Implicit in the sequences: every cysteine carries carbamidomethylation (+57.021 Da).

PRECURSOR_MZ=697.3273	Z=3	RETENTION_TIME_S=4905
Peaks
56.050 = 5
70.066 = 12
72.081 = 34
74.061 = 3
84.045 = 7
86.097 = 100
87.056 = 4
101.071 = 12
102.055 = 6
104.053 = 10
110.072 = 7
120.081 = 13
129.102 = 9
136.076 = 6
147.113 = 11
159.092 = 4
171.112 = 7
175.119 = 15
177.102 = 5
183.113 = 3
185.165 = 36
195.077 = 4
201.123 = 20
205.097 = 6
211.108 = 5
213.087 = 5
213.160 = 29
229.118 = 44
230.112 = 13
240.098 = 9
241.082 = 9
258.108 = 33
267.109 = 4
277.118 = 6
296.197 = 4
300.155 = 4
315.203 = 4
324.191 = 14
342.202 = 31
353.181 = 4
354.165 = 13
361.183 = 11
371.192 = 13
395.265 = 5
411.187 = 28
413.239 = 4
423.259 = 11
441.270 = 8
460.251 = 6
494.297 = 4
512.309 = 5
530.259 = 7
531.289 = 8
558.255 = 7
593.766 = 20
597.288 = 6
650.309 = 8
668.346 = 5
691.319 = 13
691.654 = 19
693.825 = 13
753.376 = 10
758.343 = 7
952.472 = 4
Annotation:
y1+	175.119
y3+	361.183
y4+	460.251
y5+	531.289
y6+	668.346
y11++	593.766
y12++	650.309
y13++	693.825
y14++	758.343
b2+	258.108
b3+	371.192
b2-H2O+	240.098
b2-NH3+	241.082
b3-H2O+	353.181
b3-NH3+	354.165
b4-NH3+	411.187
b5-NH3+	558.255
a1+	101.071
a2+	230.112
prec-H2O+++	691.319
prec-NH3+++	691.654
internal-LG	171.112
internal-GF-CO	177.102
internal-SI-H2O	183.113
internal-SI	201.123
internal-GF	205.097
internal-FE	277.118
internal-ELG	300.155
imm(V)	72.081
imm(E-H2O)	84.045
imm(L/I)	86.097
imm(N)	87.056
imm(E)	102.055
imm(M)	104.053
imm(H)	110.072
imm(F)	120.081
Leading candidate: QELGFESIGENSMHAVADR
Posterior probability: 99%
PTMs: none | Monoisotopic mass: 2088.9535 Da | Error: +3.2 ppm | Intensity explained: 63% | Bonds covered: 11 of 18 | Protein match: Argininosuccinate lyase (CNAG_02825, J9VHI3) | Position in protein: 223-241 | Organism: Cryptococcus neoformans | Neutral mass: 2088.960 Da
Probable co-eluting peptide: EVIVAQGVYESAK, charge 2, m/z 696.87; its peaks: y1+ 147.113, b2+ 229.118, b3+ 342.202, b4+ 441.270, b5+ 512.309, y5+ 597.288, y7+ 753.376, y9+ 952.472

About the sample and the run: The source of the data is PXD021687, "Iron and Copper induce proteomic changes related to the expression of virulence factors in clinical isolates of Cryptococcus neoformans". Organism of origin: Cryptococcus neoformans VNI. Recorded for this sample: strain: clinical isolate 2807 (VNI); material: cytoplasmic protein extract of yeast cells; medium: minimal medium. Proteins were proteolysed with trypsin. The mass spectrometer was Q Exactive HF.